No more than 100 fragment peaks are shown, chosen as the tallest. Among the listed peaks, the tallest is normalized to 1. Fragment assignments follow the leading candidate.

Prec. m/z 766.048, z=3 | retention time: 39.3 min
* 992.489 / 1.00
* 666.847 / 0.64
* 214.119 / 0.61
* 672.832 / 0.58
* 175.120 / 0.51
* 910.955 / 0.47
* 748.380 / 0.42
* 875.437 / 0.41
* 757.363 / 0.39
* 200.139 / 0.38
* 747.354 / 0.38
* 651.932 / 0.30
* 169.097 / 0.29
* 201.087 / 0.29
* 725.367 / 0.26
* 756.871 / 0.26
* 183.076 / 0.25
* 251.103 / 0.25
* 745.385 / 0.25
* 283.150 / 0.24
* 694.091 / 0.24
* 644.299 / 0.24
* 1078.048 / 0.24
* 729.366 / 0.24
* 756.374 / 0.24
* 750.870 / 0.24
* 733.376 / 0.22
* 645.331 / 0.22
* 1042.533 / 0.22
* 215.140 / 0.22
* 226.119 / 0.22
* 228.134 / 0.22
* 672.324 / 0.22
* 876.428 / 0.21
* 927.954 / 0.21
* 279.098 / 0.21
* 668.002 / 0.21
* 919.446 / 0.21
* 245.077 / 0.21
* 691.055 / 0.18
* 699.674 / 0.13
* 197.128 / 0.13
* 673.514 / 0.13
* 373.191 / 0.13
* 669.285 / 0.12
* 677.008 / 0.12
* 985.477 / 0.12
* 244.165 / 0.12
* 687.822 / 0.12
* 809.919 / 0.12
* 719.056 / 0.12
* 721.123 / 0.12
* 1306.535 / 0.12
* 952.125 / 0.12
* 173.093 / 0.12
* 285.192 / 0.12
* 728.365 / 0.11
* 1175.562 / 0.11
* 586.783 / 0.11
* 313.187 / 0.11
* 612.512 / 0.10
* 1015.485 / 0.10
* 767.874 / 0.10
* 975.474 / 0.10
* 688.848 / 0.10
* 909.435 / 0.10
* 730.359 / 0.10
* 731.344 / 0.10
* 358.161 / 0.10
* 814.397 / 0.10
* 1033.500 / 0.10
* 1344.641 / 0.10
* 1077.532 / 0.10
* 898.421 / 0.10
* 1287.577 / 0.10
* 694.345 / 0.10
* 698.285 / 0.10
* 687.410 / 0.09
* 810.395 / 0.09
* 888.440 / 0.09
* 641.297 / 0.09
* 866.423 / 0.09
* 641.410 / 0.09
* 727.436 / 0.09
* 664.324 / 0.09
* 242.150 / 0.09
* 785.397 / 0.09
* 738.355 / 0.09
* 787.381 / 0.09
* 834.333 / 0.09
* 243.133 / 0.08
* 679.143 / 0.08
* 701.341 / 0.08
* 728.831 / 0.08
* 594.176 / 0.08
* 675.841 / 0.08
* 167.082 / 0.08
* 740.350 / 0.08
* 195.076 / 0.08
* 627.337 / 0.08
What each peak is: {"214.119": "b3", "285.192": "a4", "313.187": "b4", "688.848": "y12++", "745.385": "y13++", "809.919": "y14++", "866.423": "y15-H2O++", "875.437": "y15++", "888.440": "y8-H2O", "910.955": "y16++", "992.489": "y17++", "1033.500": "y18-NH3++", "1077.532": "y19++"}
Possible sequences: {"AAAVYAMEINVEKDKQTGETK": "90%"}
Molecular formula: C98H162N26O35S | Share of listed intensity explained: 19% | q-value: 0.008 | Species: Homo sapiens

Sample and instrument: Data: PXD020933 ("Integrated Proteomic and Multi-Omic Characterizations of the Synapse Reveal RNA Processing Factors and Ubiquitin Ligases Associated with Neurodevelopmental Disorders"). Organisms in this study: Homo sapiens and Mus musculus. Sample conditions: strain: hiPSC-derived induced neurons; material: induced neurons; time: 3 weeks; extract: postsynaptic density fraction. The peptides come from proteins digested with trypsin. MS2 spectra: HCD, acquired on Q Exactive.